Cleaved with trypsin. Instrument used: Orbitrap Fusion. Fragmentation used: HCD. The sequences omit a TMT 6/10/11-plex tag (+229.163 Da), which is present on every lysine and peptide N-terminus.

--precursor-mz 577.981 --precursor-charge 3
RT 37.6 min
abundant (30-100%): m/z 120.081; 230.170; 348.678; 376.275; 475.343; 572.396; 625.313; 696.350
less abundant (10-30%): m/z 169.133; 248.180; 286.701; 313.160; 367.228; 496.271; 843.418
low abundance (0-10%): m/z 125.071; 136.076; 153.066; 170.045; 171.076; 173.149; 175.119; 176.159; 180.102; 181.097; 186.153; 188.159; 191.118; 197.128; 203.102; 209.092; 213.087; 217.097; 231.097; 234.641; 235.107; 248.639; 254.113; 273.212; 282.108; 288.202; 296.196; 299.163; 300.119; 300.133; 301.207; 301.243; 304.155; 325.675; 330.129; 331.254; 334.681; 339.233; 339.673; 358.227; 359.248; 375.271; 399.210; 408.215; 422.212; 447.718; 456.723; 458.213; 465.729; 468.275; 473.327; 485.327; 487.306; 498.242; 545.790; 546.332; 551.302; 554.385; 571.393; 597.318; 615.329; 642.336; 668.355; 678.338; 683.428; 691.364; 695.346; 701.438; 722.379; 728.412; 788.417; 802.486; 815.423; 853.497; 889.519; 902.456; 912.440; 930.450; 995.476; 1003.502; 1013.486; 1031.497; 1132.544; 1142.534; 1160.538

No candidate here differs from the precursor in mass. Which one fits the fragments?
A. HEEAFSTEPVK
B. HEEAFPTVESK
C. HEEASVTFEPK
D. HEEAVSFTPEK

Answer: A, HEEAFSTEPVK. Totals of matched b and y ions: 20 for A, 11 for B, 9 for C and 8 for D.

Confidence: confident
What each peak is: 120.081 [immonium F], 169.133 [int. PV-CO], 197.128 [int. PV], 203.102 [int. TE-CO], 213.087 [int. TE-H2O], 217.097 [int. FS-H2O], 230.170 [cleaved tag], 231.097 [int. TE], 235.107 [int. FS], 248.639 [b2++], 286.701 [y3++], 304.155 [b3-H2O++], 313.160 [b3++], 330.129 [int. EEA], 339.233 [a1], 339.673 [b4-H2O++], 348.678 [b4++], 359.248 [y1-NH3], 367.228 [b1], 376.275 [y1], 422.212 [b5++], 456.723 [b6-H2O++], 465.729 [b6++], 468.275 [a2], 475.343 [y2], 496.271 [b2], 554.385 [y3-H2O], 572.396 [y3], 597.318 [a3], 625.313 [b3], 668.355 [a4], 678.338 [b4-H2O], 683.428 [y4-H2O], 696.350 [b4], 701.438 [y4], 802.486 [y5], 815.423 [a5], 843.418 [b5], 889.519 [y6], 902.456 [a6], 912.440 [b6-H2O], 930.450 [b6], 1003.502 [a7], 1013.486 [b7-H2O], 1031.497 [b7], 1132.544 [a8], 1142.534 [b8-H2O], 1160.538 [b8]